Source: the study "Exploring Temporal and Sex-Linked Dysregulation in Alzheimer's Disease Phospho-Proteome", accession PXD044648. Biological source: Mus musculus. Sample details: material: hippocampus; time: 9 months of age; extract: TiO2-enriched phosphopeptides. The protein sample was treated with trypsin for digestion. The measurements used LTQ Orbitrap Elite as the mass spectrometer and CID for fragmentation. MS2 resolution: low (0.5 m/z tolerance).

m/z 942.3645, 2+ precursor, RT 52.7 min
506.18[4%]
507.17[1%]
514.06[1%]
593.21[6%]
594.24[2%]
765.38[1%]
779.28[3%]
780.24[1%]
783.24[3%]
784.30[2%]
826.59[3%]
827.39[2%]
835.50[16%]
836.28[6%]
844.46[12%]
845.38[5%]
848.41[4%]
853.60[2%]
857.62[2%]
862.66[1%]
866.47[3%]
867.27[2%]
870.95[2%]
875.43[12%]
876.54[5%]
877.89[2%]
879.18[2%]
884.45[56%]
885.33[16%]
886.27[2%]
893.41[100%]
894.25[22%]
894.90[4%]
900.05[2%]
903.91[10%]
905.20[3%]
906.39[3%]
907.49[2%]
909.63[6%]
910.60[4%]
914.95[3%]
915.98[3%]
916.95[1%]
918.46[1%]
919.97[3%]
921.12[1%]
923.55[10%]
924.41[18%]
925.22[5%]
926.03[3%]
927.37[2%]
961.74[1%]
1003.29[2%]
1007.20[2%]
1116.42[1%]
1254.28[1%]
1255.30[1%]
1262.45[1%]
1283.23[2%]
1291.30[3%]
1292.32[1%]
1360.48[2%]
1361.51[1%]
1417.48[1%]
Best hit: THS[+79.9663]TSSSIGS[+79.9663]GESPFSR (confidence 0.15); T[+79.9663]HSTSS[+79.9663]SIGSGESPFSR (confidence 0.10); THS[+79.9663]TSS[+79.9663]SIGSGESPFSR (confidence 0.10); T[+79.9663]HSTSSS[+79.9663]IGSGESPFSR (confidence 0.10); none of these (confidence 0.55)
Too few site-determining ions to place the modification firmly.
Marked peaks, taking the likeliest candidate:
y4	506.18
y5	593.21
y7	779.28
y7 13C	780.24
b8-H3PO4	783.24
y8-H3PO4	848.41
precursor-H3PO4++	893.41
y9-H3PO4	905.20
y9	1003.29
b12	1291.30
b12 13C	1292.32